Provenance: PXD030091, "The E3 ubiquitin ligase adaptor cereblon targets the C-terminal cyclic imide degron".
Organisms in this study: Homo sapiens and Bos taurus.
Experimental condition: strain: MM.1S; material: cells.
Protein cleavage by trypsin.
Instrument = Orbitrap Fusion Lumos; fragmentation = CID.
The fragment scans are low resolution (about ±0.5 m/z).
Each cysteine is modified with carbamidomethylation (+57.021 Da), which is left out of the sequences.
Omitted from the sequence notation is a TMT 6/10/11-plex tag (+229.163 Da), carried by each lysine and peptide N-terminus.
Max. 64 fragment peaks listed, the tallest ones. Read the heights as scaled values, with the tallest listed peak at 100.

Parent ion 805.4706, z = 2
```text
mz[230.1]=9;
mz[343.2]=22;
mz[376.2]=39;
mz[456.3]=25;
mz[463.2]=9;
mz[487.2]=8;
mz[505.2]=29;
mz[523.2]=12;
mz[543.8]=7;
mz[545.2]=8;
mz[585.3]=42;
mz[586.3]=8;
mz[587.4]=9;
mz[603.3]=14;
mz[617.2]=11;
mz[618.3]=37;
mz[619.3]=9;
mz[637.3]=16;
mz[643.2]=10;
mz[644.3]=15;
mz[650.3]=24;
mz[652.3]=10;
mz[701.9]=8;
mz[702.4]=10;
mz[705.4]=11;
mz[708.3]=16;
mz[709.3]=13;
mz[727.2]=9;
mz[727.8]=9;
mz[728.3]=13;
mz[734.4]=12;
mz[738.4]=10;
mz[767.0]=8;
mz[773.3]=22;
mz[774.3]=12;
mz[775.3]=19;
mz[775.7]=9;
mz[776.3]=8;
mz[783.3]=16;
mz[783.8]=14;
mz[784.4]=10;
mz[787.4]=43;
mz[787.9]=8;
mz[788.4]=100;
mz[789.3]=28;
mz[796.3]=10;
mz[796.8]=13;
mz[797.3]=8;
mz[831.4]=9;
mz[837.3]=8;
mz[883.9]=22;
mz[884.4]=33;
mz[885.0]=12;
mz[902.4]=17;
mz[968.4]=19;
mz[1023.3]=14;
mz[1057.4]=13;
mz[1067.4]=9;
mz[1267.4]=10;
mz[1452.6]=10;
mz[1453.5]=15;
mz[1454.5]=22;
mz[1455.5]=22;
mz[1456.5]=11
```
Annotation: y5 637.3; y6 708.3; y7 837.3; y9 1023.3; b1 587.4; b2 644.3; b3 773.3; b4 902.4; b5++ 487.2; b6++ 543.8; b7++ 617.2; b4-H2O 884.4; precursor-H2O++ 796.3; b3 isotope 774.3
Peptide candidates:
1. KGEEALFTTR (confident)
Mods: only the fixed ones | Formula: C66[13C]8H122N16[15N]2O21 | Calculated monoisotopic mass: 1608.9241 Da | Mass error: +1.6 ppm | Share of listed intensity explained: 19% | Bond coverage: 7 of 9 | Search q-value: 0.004 | Neutral mass: 1608.927 Da | Residues the ladder does not order: T8-R10